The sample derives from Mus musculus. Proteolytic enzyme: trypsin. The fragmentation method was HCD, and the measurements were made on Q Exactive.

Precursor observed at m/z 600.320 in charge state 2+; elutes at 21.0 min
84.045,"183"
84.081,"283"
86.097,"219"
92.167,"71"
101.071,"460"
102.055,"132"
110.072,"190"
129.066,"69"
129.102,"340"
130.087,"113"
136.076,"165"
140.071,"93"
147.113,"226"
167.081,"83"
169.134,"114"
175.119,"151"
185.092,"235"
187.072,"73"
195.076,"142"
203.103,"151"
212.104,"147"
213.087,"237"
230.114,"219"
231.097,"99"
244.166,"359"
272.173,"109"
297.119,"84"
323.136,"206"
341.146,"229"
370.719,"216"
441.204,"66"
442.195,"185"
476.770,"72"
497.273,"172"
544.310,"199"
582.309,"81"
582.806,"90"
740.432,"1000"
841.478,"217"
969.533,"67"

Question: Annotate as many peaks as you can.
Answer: 147.113: y1; 244.166: y2; 544.310: y5; 740.432: y7; 370.719: y7 2+; 841.478: y8; 969.533: y9; 231.097: b2; 129.102: y1-H2O; 130.087: y1-NH3; 213.087: b2-H2O; 341.146: b3-H2O; 442.195: b4-H2O; 102.055: a1; 203.103: a2; 212.104: TQ-H2O internal; 230.114: TQ internal; 497.273: PVTAQ internal; 84.045: immonium E-H2O; 84.081: immonium K-NH3; 101.071: immonium Q

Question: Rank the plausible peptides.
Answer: ETQTPVTAQPK
Conf.: 0.99
Close rivals: n/a

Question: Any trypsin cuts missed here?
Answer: No missed cleavages.